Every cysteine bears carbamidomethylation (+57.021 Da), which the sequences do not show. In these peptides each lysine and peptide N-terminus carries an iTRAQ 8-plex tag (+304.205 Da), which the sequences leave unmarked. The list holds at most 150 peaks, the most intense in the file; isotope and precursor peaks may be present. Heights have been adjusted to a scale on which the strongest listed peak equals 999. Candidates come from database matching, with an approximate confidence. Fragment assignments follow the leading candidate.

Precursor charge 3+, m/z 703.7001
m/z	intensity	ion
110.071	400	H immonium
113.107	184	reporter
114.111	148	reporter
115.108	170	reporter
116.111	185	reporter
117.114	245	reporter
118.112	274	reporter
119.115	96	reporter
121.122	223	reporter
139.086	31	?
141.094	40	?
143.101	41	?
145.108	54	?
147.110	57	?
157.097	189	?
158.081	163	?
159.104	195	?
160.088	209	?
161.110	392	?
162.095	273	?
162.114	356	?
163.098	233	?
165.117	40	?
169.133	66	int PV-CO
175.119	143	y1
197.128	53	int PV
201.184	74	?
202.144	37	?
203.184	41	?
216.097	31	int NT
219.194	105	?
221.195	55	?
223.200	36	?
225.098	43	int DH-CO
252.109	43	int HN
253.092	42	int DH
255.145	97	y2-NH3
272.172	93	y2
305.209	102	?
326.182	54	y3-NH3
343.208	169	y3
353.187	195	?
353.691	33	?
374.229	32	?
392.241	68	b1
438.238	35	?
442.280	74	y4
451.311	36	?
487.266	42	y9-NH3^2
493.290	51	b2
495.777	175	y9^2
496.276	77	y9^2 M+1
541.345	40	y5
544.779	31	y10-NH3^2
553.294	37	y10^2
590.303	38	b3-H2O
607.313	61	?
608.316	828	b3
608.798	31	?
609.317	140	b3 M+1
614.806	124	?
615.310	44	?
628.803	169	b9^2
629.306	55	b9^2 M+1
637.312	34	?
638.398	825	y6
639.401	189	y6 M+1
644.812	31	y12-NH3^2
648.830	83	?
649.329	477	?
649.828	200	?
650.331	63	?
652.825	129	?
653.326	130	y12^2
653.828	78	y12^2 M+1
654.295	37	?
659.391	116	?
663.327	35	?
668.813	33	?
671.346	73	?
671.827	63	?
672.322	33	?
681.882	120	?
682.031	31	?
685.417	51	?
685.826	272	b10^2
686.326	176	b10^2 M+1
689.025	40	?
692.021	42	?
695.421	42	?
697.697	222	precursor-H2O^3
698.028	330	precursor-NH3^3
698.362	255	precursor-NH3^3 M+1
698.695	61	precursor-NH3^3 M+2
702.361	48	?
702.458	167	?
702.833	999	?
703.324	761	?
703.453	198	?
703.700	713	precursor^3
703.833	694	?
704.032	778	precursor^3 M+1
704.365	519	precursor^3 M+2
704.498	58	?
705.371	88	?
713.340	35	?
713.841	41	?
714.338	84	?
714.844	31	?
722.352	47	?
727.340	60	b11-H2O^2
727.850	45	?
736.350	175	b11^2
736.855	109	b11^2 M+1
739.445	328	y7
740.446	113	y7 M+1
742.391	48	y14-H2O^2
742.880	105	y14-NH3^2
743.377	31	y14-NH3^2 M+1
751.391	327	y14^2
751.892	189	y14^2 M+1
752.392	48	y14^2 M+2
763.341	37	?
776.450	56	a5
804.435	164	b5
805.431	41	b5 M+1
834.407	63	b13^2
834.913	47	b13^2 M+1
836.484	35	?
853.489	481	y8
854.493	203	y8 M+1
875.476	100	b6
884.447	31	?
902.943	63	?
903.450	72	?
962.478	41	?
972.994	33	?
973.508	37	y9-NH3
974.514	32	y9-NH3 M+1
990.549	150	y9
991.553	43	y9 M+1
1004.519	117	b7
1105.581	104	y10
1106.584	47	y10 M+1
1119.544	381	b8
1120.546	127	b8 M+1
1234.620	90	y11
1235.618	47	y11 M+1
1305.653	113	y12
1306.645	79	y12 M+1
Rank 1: STDPVAEDHNTPVVAPR
Assignment confidence: near certain
Could also be: n/a
Mods: only the fixed ones
Calculated monoisotopic mass: 2108.0805 Da
Precursor error: -1.0 ppm
Backbone bonds with an ion: 15 of 16
Source protein: Inositol polyphosphate-related phosphatase domain-containing protein (PHATRDRAFT_44344, B7FTS6)
Protein positions: 348-364
Measured neutral mass: 2108.078 Da

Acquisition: Species sampled: Phaeodactylum tricornutum. Sample conditions: material: cells. Protease used: trypsin. MS instrument: LTQ Orbitrap Velos.